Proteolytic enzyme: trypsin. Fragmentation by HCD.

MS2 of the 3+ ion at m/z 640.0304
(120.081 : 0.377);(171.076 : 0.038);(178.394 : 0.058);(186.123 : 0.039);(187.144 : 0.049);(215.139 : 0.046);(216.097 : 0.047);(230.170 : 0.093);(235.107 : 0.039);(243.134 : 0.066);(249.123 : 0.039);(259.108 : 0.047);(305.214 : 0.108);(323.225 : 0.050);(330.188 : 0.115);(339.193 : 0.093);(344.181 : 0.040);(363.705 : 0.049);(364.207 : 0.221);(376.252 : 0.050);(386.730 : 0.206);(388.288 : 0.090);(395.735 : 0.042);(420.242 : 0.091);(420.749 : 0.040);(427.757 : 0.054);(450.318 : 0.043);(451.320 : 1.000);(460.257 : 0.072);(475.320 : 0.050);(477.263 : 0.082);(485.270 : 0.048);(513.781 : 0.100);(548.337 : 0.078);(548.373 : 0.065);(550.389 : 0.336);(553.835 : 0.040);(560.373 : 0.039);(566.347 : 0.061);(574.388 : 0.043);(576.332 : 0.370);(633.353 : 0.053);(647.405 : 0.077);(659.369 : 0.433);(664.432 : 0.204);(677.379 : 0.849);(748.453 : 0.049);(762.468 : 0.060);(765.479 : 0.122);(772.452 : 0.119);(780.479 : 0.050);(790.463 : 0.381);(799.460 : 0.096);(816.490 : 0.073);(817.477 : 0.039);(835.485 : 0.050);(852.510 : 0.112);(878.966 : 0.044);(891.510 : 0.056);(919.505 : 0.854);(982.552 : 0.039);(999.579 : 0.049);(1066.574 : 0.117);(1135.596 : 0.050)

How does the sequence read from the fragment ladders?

The uncharged mass of the precursor at m/z 640.0304 (3+) is 1917.069 Da.

Stepping through the y ions from the C-terminus, beginning from water plus a proton (19.018):
y1 451.320: +432.302 = K(+304.21)
y2 550.389: +99.069 = V
y3 664.432: +114.043 = N
y4 765.479: +101.047 = T
y5 852.510: +87.031 = S
y6 999.579: +147.069 = F
Final y -> MH+: 918.50 = a gap, not read here

b series, read from the N-terminus, beginning at a proton (1.007):
b1 420.242: +419.235 = D with the terminal +304.21
b2 477.263: +57.021 = G
b3 576.332: +99.069 = V
b4 677.379: +101.047 = T
b5 790.463: +113.084 = L/I
b6 919.505: +129.042 = E
b7 1066.574: +147.069 = F

The peptide that matches is (+304.21)-DGVTIEFSTNVK(+304.21), with a calculated mass of 1917.070 Da. Note that the steps do not separate L from I.

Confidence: 99%
Labelled peaks: F immonium = 120.08, internal TI-CO = 187.14, internal TI = 215.14, internal TN = 216.10, internal FS = 235.11, internal IE = 243.13, cleaved tag = 305.21, internal TIE = 344.18, b(1) = 420.24, y(1) = 451.32, b(2) = 477.26, a(3) = 548.34, y(2) = 550.39, b(3) = 576.33, y(3)-NH3 = 647.41, b(4)-H2O = 659.37, y(3) = 664.43, b(4) = 677.38, y(4)-NH3 = 748.45, a(5) = 762.47, y(4) = 765.48, b(5)-H2O = 772.45, b(5) = 790.46, y(5)-NH3 = 835.49, y(5) = 852.51, a(6) = 891.51, b(6) = 919.51, y(6)-NH3 = 982.55, y(6) = 999.58, b(7) = 1066.57, b(8)-H2O = 1135.60